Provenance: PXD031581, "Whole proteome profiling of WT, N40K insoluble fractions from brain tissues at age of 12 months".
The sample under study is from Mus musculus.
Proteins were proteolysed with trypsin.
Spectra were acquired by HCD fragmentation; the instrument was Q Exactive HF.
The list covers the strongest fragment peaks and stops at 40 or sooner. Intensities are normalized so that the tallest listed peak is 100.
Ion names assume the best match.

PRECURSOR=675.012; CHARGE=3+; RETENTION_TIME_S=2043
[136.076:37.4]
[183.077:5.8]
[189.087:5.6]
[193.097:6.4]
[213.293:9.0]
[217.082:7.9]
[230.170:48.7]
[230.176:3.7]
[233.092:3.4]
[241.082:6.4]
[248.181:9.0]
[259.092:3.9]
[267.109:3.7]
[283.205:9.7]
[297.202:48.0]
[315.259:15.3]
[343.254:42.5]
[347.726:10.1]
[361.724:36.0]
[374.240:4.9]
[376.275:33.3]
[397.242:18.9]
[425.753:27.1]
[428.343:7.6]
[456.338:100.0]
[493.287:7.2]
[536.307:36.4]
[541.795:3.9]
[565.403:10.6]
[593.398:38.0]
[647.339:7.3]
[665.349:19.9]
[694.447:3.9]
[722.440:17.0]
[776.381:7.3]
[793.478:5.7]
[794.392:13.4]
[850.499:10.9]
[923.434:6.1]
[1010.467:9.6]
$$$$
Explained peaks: 376.28 [y1 +K(+229.16)] | 536.31 [y2 +C(+57.02)] | 665.35 [y3 +E] | 794.39 [y4 +E] | 923.43 [y5 +E] | 1010.47 [y6 +S] | 343.25 [b1 +(+229.16)-I] | 456.34 [b2 +I] | 593.40 [b3 +H] | 297.20 [b3^2] | 722.44 [b4 +E] | 361.72 [b4^2] | 793.48 [b5 +A] | 397.24 [b5^2] | 850.50 [b6 +G] | 425.75 [b6^2] | 647.34 [y3-H2O] | 776.38 [y4-H2O] | 541.80 [b8-H2O^2] | 315.26 [a1] | 428.34 [a2] | 565.40 [a3] | 694.45 [a4] | 189.09 [internal-SE-CO] | 217.08 [internal-SE] | 241.08 [internal-EE-H2O] | 259.09 [internal-EE] | 267.11 [internal-HE] | 136.08 [Imm-Y] | 230.17 [tag ion]
Match: (+229.16)-IIHEAGYSEEEC(+57.02)K(+229.16)
Conf.: 0.99
Modifications: a TMT 6/10/11-plex tag on the N-terminus, carbamidomethylation on C12 and a TMT 6/10/11-plex tag on K13
Formula: C82[13C]8H141N19[15N]2O29S
Monoisotopic mass: 2022.0134 Da
Share of listed intensity explained: 90%
Protein: Guanine nucleotide-binding protein G(i) subunit alpha-1 (Gnai1, B2RSH2)
Protein's organism: Mus musculus